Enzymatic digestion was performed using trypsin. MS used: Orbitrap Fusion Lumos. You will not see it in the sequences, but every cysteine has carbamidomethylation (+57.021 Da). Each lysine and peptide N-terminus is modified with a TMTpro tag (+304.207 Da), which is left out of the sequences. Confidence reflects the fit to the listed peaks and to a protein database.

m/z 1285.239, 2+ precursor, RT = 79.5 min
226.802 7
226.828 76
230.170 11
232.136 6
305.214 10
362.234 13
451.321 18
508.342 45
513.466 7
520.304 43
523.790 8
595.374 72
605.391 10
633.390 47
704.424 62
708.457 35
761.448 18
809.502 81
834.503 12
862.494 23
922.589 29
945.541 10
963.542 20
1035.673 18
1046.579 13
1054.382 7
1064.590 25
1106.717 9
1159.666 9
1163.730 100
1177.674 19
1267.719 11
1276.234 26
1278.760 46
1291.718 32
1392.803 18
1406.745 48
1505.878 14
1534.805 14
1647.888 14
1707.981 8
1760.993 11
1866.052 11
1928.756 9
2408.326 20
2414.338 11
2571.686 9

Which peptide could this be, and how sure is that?
GGTLAGTTTLNN(deam)GAILTLSGK, 99%

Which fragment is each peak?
{"y1": 451.321, "y2": 508.342, "y3": 595.374, "y4": 708.457, "y5": 809.502, "y6": 922.589, "y7": 1035.673, "y8": 1106.717, "y9": 1163.730, "y10": 1278.760, "y11": 1392.803, "y12": 1505.878, "y14": 1707.981, "y16": 1866.052, "b1": 362.234, "b3": 520.304, "b4": 633.390, "b5": 704.424, "b6": 761.448, "b7": 862.494, "b8": 963.542, "b9": 1064.590, "b10": 1177.674, "b11": 1291.718, "b12": 1406.745, "b14": 1534.805, "b15": 1647.888, "b8-H2O": 945.541, "b9-H2O": 1046.579, "b10-H2O": 1159.666, "a4": 605.391, "a7": 834.503, "precursor-H2O^2": 1276.234, "intact tag": 305.214}

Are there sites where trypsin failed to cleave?
None.